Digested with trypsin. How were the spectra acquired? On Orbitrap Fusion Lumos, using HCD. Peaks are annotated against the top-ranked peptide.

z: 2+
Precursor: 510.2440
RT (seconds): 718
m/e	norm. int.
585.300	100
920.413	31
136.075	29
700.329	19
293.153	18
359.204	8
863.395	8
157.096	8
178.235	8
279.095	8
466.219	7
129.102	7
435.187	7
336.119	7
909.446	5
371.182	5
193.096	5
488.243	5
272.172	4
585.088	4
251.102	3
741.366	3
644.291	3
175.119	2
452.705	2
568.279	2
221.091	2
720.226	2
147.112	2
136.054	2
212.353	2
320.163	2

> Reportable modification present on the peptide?
The answer is no.

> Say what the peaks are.
175.119 y1, 272.172 y2, 359.204 y3, 488.243 y4, 585.300 y5, 293.153 y5 2+, 700.329 y6, 863.395 y7, 920.413 y8, 157.096 b2, 320.163 b3, 435.187 b4, 568.279 y5-NH3, 129.102 a2, 193.096 int(GY-CO), 221.091 int(GY), 251.102 int(YD-CO), 279.095 int(YD), 336.119 int(GYD), 136.075 immonium Y

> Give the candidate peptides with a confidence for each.
VGYDPESPR
Assignment confidence: very high, 99%
Also possible: none

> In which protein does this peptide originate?
Uncharacterized protein (I4F81_012795, A0ACC3CK66, Pyropia yezoensis), residues 302 to 310.

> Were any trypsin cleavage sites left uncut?
The peptide contains none.

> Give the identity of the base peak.
Ion y5 is the peak at m/z 585.300: the last 5 residues (PESPR), charge 1+.